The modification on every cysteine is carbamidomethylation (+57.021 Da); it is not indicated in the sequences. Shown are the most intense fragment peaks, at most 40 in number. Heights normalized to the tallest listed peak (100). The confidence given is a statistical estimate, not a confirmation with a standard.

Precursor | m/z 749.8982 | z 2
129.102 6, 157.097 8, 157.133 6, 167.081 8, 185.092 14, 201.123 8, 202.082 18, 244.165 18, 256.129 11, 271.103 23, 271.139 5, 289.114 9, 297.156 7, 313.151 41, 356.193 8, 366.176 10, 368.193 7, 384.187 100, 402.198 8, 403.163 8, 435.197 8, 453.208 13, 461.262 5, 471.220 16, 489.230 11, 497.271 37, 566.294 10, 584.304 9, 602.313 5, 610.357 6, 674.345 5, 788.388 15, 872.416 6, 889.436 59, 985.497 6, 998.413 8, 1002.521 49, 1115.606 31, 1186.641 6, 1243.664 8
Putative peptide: (ac)-AAAGALITNTNSQPK - 0.85
Modifications: acetylation on the N-terminus
Calculated mass: 1497.7787 Da
Backbone bonds with an ion: 9 of 14
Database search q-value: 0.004
Observed mass: 1497.782 Da
Fragment assignments: 244.165: y2; 674.345: y6; 788.388: y7; 889.436: y8; 1002.521: y9; 1115.606: y10; 1186.641: y11; 1243.664: y12; 185.092: b2; 256.129: b3; 313.151: b4; 384.187: b5; 497.271: b6; 610.357: b7; 129.102: y1-18; 872.416: y8-17; 985.497: y9-17; 167.081: b2-18; 366.176: b5-18; 157.097: a2; 356.193: a5; 202.082: int NS; 271.139: int AAGA

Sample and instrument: Conditions of this sample: organism: Synechococcus; treatment: cyanophage infection. Digest: trypsin. Note that the data were acquired on Q Exactive with HCD fragmentation.